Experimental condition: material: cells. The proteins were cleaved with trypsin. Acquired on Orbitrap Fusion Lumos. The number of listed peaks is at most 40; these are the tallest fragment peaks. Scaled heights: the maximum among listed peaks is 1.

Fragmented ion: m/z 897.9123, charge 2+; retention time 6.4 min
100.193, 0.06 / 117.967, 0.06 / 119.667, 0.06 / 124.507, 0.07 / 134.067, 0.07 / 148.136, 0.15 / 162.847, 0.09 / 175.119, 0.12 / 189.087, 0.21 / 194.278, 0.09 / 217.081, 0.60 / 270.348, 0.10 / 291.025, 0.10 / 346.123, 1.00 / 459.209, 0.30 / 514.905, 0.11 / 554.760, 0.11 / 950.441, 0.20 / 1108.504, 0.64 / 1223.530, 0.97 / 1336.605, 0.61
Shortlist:
- SEEIIDGTSEMNEGKR (0.90)
Modifications: none
Elemental formula: C71H119N21O31S
Calculated monoisotopic mass: 1793.8102 Da
Mass error: -0.1 ppm
Share of listed intensity explained: 83%
Bond coverage: 7 of 15
Residues whose order the peaks leave open: S1-E2, G7-T8, S9-K15
Annotated peaks:
175.119: y1
189.087: a2
217.081: b2
346.123: b3
459.209: b4
554.760: y10^2+
950.441: y8
1108.504: y10
1223.530: y11
1336.605: y12